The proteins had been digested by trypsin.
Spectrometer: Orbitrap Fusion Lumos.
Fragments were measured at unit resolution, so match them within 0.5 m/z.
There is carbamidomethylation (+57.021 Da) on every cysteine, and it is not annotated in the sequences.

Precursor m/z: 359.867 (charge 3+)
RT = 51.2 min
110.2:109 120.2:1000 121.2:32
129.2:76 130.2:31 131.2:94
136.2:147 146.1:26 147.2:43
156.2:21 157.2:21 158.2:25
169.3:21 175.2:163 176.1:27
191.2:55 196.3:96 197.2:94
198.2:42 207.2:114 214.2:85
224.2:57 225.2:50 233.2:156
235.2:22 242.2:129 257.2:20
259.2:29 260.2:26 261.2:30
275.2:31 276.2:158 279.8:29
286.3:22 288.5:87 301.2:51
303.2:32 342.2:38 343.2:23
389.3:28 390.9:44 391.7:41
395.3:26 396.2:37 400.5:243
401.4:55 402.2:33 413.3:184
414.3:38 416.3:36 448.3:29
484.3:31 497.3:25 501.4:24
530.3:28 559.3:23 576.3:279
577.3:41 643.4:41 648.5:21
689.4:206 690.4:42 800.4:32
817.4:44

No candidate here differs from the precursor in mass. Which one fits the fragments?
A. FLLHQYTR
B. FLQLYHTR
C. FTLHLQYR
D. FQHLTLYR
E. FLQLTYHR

B = FLQLYHTR. Matched b and y ions per candidate: 5 for A, 11 for B, 3 for C, 6 for D and 8 for E.

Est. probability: 0.99
Marked peaks: Imm-H at 110.2, Imm-F at 120.2, b2^2 at 131.2, Imm-Y at 136.2, y1-H2O at 157.2, y1 at 175.2, y3^2 at 207.2, a2 at 233.2, y2-NH3 at 259.2, b2 at 261.2, y2 at 276.2, y4^2 at 288.5, b3 at 389.3, y3-H2O at 395.3, y3-NH3 at 396.2, y3 at 413.3, y3 isotope at 414.3, b4-H2O at 484.3, y4 at 576.3, y4 isotope at 577.3, y5 at 689.4, y5 isotope at 690.4, y6 at 817.4